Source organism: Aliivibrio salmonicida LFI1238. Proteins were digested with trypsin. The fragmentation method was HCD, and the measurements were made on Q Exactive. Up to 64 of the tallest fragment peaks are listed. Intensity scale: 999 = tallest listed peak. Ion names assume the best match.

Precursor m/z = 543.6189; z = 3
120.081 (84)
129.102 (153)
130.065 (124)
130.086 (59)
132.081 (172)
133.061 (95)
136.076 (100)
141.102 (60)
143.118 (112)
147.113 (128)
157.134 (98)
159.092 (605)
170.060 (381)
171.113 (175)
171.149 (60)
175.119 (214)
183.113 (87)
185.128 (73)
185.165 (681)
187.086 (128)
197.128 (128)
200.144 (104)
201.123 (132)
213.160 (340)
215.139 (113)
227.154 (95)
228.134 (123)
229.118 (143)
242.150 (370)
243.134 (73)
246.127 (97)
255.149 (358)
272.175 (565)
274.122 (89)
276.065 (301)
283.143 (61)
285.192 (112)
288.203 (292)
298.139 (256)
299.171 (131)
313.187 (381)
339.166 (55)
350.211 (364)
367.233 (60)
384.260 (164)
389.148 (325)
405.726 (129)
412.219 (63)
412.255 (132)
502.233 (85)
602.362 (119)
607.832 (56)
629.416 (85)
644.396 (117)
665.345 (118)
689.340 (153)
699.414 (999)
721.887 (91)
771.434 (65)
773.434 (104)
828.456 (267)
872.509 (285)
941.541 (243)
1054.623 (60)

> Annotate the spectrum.
y6 = 699.414, immonium W = 159.092, a2 = 272.175, y6++ = 350.211, internal IDC[Carbamidomethyl] = 389.148, y2 = 288.203, y7 = 828.456, y8 = 941.541, y1 = 175.119, y7-H2O++ = 405.726, y5 = 602.362, y11++ = 665.345, y12++ = 721.887, internal IDC[Carbamidomethyl]L = 502.233, internal EPGK = 412.219, y9 = 1054.623, y10++ = 607.832

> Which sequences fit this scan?
WIDC[Carbamidomethyl]LLEPGKEIR (confidence 99%)

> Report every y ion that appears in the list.
y1, y2, y5, y6, y7, y8, y9, y10, y11 and y12.

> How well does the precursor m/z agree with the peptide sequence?
Theory gives m/z 543.6203; the error is then -2.7 ppm.

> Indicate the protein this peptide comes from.
Trimethylamine-N-oxide reductase (torA, B6ES41), residues 442 to 454.